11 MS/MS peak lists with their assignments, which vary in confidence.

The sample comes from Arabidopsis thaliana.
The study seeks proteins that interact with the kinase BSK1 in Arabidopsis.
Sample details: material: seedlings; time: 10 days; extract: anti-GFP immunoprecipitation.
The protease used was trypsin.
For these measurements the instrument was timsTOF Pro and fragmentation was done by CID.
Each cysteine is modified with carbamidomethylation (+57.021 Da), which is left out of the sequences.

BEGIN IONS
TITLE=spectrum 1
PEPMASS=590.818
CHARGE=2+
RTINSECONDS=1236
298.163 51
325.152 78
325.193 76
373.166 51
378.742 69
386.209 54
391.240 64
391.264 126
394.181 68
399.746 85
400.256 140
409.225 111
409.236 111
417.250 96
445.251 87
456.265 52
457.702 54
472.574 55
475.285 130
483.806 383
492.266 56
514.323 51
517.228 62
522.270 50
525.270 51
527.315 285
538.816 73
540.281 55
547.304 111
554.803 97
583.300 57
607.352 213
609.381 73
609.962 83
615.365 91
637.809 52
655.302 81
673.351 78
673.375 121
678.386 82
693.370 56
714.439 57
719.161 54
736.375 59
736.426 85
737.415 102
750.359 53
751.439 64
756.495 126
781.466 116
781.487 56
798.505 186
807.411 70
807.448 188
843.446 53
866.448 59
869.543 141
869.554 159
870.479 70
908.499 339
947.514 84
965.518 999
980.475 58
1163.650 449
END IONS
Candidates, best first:
1) SKGTAEVVFSR (confident)
Fragment annotation: 409.225 (y3); 417.250 (a5); 445.251 (b5); 547.304 (y10++); 607.352 (y5); 673.351 (b7); 807.448 (y7); 908.499 (y8); 947.514 (y9-H2O); 965.518 (y9)

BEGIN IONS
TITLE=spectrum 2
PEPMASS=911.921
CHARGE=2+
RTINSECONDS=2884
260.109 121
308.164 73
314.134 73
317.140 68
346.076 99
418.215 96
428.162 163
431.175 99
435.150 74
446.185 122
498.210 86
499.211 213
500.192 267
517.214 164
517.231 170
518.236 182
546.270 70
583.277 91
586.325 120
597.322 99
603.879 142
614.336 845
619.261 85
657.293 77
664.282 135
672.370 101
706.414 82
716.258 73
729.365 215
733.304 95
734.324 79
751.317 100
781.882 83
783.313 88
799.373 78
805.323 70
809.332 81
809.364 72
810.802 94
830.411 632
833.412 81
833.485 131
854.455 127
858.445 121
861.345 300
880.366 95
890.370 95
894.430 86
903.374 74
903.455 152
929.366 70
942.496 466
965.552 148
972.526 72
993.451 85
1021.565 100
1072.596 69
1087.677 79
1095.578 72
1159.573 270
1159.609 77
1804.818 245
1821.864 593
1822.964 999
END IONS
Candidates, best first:
1) EMANAFSELTDPVDQR (confident)
Fragment annotation: 418.215 (y3); 428.162 (b4-H2O); 446.185 (b4); 499.211 (b5-H2O); 500.192 (b5-NH3); 517.214 (b5); 614.336 (y5); 664.282 (b6); 729.365 (y6); 733.304 (b7-H2O); 751.317 (b7); 781.882 (y14++); 830.411 (y7); 880.366 (b8); 993.451 (b9); 1159.573 (y10)

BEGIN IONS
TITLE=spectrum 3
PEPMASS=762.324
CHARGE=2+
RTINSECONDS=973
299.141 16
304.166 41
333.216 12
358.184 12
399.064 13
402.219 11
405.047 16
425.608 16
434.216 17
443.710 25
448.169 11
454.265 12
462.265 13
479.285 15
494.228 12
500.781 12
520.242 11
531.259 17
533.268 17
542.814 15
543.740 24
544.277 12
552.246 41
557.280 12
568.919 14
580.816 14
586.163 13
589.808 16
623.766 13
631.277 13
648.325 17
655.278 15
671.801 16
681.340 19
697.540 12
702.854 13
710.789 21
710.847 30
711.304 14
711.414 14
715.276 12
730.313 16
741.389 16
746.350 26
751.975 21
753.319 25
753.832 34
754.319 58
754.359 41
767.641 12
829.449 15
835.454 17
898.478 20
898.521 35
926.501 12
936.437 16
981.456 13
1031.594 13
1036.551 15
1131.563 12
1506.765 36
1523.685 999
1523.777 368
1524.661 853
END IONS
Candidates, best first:
1) QSRGDSDDIMDER (tentative)
Fragment annotation: 304.166 (y2); 631.277 (b6); 753.319 (precursor-H2O++)

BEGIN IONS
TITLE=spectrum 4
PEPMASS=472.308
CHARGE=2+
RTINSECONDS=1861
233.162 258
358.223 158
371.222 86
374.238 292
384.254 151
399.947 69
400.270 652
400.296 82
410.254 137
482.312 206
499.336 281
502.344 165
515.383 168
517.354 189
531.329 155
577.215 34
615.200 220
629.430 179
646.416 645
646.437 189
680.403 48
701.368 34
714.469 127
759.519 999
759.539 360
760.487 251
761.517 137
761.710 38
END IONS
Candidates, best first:
1) AILFVPKR (fairly confident)
Fragment annotation: 400.270 (y3); 482.312 (y4-NH3); 499.336 (y4); 646.416 (y5)

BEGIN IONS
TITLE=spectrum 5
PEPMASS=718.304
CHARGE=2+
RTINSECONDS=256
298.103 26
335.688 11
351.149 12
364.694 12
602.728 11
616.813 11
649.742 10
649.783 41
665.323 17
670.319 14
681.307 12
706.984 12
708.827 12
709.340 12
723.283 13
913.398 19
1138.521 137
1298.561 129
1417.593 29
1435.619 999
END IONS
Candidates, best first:
1) HCPKGDSNYSDR (tentative)
Fragment annotation: 298.103 (b2); 649.783 (y11++); 1138.521 (y10); 1298.561 (y11)

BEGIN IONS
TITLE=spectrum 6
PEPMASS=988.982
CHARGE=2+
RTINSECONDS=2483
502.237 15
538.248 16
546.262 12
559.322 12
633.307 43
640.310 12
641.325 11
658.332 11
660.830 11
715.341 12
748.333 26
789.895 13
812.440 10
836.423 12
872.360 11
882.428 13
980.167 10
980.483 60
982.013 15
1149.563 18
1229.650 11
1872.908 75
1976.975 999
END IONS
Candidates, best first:
1) TLGEWAGLCKIDSEGNAR (fairly confident)
Fragment annotation: 546.262 (y5); 633.307 (y6); 640.310 (b6-H2O); 658.332 (b6); 715.341 (b7); 748.333 (y7); 980.483 (precursor-NH3++); 1149.563 (y10); 1229.650 (b11); 1976.975 (precursor)

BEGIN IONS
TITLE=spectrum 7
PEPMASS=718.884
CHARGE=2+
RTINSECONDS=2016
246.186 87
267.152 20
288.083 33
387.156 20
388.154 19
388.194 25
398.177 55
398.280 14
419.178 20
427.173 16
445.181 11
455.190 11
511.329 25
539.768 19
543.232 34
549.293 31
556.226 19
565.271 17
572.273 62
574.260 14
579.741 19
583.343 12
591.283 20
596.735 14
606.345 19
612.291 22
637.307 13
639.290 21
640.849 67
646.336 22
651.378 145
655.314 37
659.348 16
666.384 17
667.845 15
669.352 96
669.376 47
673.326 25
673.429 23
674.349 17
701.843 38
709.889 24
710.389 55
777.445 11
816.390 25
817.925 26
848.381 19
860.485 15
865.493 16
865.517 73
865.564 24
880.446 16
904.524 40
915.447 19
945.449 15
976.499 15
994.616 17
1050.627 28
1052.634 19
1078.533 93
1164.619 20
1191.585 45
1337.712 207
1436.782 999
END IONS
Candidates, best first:
1) VGDDGKTIEYLVK (confident)
Fragment annotation: 246.186 (y2); 387.156 (b4); 539.768 (b10++); 572.273 (b6); 583.343 (y10++); 640.849 (y11++); 651.378 (y5); 655.314 (b7-H2O); 669.352 (y12++); 673.326 (b7); 709.889 (precursor-H2O++); 710.389 (precursor-NH3++); 865.493 (y7); 915.447 (b9); 1050.627 (y9); 1078.533 (b10); 1191.585 (b11); 1337.712 (y12); 1436.782 (precursor)

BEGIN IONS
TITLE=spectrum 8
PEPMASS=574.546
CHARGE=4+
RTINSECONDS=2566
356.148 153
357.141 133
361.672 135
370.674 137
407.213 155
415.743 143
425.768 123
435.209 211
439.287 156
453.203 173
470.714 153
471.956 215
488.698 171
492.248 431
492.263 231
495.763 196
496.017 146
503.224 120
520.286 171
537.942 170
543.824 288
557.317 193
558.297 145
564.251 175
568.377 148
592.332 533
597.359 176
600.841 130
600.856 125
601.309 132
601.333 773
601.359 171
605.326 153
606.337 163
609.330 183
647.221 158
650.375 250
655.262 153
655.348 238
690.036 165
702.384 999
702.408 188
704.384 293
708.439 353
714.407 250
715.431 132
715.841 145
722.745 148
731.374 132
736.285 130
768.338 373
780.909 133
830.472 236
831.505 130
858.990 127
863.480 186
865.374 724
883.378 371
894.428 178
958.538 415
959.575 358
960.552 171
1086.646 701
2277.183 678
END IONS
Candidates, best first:
1) EVSHEWDLVNKQKPIWMR (confident)
Fragment annotation: 415.743 (y6++); 435.209 (b4-H2O); 492.248 (y3); 495.763 (y15++++); 496.017 (y15++++ iso1); 543.824 (y8++); 564.251 (b5-H2O); 592.332 (y9-NH3++); 600.841 (y9++); 605.326 (y4); 650.375 (y10++); 702.384 (y5); 768.338 (b6); 830.472 (y6); 883.378 (b7); 958.538 (y7); 1086.646 (y8)

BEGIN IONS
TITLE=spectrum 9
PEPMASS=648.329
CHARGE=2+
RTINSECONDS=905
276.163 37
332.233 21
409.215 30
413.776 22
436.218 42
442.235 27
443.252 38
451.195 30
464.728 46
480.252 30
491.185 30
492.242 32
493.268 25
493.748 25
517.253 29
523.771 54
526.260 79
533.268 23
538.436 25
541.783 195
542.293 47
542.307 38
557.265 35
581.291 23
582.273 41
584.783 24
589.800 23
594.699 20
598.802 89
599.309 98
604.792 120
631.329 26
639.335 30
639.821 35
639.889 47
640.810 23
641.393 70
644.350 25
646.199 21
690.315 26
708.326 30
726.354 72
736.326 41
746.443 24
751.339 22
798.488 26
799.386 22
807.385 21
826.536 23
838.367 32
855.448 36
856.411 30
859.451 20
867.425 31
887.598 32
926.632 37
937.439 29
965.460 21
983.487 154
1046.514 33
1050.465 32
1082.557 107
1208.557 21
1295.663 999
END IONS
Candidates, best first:
1) VNVEKAESYEK (confident)
Fragment annotation: 276.163 (y2); 442.235 (b4); 492.242 (y8++); 526.260 (y4); 533.268 (y9-NH3++); 541.783 (y9++); 589.800 (y10-H2O++); 598.802 (y10++); 599.309 (y10++ iso1); 639.335 (precursor-H2O++); 639.821 (precursor-NH3++); 708.326 (y6-H2O); 726.354 (y6); 965.460 (y8-H2O); 983.487 (y8); 1082.557 (y9); 1295.663 (precursor)

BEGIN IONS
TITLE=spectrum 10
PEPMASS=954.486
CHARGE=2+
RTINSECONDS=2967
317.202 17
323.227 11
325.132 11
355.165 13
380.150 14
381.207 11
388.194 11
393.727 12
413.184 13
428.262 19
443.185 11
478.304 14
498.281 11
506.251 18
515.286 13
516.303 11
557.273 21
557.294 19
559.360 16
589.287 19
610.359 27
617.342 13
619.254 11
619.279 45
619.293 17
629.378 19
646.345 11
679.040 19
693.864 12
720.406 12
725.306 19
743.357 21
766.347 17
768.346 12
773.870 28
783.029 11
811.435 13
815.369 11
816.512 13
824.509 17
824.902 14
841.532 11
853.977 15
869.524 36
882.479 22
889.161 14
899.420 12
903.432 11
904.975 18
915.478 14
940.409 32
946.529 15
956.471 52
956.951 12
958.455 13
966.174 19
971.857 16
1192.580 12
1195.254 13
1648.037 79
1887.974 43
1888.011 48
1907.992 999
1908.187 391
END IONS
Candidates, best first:
1) ALKDSIQIVSSFPDMEK (fairly confident)
Fragment annotation: 515.286 (b5); 610.359 (b6-H2O); 619.279 (y5); 766.347 (y6); 869.524 (b8); 940.409 (y8); 1907.992 (precursor)

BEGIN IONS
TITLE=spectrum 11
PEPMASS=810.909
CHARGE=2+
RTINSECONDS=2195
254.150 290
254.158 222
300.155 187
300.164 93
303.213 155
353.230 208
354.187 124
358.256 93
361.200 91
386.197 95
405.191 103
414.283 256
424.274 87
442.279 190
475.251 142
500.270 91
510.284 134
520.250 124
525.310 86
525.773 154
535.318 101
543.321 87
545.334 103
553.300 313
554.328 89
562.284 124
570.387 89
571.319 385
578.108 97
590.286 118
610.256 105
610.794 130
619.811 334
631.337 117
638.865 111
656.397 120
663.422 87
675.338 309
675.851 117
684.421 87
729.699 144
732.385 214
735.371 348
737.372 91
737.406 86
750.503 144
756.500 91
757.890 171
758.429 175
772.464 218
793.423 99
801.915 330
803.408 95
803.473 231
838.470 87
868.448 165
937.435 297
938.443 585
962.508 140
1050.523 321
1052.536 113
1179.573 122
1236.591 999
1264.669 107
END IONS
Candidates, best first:
1) ASLLGELSDESSEKR (confident)
Fragment annotation: 254.150 (b3-H2O); 303.213 (y2); 442.279 (b5); 525.773 (y9++); 543.321 (a6); 553.300 (b6-H2O); 571.319 (b6); 590.286 (y10++); 675.338 (y12++); 735.371 (y6); 801.915 (precursor-H2O++); 868.448 (b9-H2O); 937.435 (y8); 1050.523 (y9); 1179.573 (y10); 1236.591 (y11)